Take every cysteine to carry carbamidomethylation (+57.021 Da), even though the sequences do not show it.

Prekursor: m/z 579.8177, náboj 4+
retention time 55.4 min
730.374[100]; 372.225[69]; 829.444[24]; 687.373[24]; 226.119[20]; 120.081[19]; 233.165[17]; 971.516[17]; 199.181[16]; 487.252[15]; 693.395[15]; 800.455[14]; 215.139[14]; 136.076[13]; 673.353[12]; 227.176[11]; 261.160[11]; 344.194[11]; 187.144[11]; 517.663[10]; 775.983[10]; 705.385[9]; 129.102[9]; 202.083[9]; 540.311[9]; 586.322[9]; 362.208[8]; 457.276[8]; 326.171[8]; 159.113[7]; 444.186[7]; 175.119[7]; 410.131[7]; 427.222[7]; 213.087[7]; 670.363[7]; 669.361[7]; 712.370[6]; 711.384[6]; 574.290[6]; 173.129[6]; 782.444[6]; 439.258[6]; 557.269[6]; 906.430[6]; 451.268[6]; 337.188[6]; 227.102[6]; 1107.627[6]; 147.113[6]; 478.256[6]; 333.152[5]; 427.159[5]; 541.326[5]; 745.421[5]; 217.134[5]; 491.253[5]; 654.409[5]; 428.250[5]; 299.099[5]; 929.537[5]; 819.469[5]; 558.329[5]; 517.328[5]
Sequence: IFTLETILISNNQVGSVDPQK [99%]
PTMs: none
Chemical formula: C103H170N26O34
Monoisotopic mass: 2315.2373 Da
Precursor error: +1.9 ppm
Matched intensity: 65%
Protein match: Leucine-rich repeat-containing protein 40 (LRRC40, Q9H9A6)
Protein positions: 517-537
Protein's organism: Homo sapiens
Peaks accounted for: 730.374 (y7), 372.225 (y3), 829.444 (y8), 687.373 (b6-H2O), 226.119 (internal PQ), 120.081 (imm(F)), 233.165 (a2), 199.181 (internal IL-CO), 487.252 (y4), 800.455 (b7-H2O), 215.139 (internal TL), 673.353 (y6), 227.176 (internal IL), 261.160 (b2), 344.194 (b3-H2O), 187.144 (internal TL-CO), 705.385 (b6), 129.102 (y1-H2O), 202.083 (internal SN), 586.322 (y5), 362.208 (b3), 444.186 (internal SNNQ), 213.087 (internal DP), 712.370 (y7-H2O), 147.113 (y1), 491.253 (internal FTLE), 428.250 (internal LISN)

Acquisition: The sample analysed here came from Homo sapiens. Digestion was done with trypsin. Fragmentation was done with HCD.